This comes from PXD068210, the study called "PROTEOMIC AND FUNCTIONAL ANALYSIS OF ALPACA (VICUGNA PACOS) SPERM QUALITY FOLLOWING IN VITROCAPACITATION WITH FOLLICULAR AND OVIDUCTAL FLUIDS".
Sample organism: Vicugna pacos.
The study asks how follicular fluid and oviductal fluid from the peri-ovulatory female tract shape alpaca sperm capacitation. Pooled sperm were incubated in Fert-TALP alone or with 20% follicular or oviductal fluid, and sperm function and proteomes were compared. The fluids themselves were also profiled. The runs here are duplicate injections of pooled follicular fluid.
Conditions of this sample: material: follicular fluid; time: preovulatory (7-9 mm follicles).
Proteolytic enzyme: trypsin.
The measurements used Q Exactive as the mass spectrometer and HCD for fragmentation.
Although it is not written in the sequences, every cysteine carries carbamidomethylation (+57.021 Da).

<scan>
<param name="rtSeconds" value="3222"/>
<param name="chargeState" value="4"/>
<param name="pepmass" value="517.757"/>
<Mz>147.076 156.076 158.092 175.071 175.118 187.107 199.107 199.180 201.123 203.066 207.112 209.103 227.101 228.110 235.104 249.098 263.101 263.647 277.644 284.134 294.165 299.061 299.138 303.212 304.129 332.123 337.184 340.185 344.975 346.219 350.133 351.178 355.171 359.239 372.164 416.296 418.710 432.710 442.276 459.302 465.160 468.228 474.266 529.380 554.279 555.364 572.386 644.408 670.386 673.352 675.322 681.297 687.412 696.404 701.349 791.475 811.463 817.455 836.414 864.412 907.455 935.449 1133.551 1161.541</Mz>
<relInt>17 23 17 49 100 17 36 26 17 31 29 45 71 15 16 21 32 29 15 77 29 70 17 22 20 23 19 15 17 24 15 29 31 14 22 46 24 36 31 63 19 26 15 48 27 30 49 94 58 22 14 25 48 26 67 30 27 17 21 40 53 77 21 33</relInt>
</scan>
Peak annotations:
- 284.134: y2
- 935.449: b7
- 701.349: b5
- 907.455: y7
- 864.412: b6
- 432.710: b6 2+
- 1161.541: b9
- 355.171: y3
- 351.178: b5 2+
- 294.165: b2
- 554.279: b4
- 468.228: b7 2+
- 681.297: y5
- 372.164: int(YAH)
- 673.352: a5
- 1133.551: y9
- 836.414: a6
- 147.076: y1
- 187.107: b3-H2O 2+
- 340.185: int(PEL)
- 277.644: b4 2+
- 675.322: y11-H2O 2+
Peptide call: RHPYFYAPELLYYAHQ (99%)
Bond coverage: 10 of 15; Protein match: Albumin (ALB, A0A6I9IHM8); Precursor neutral mass: 2066.999 Da; Cleavage: one end was not made by the enzyme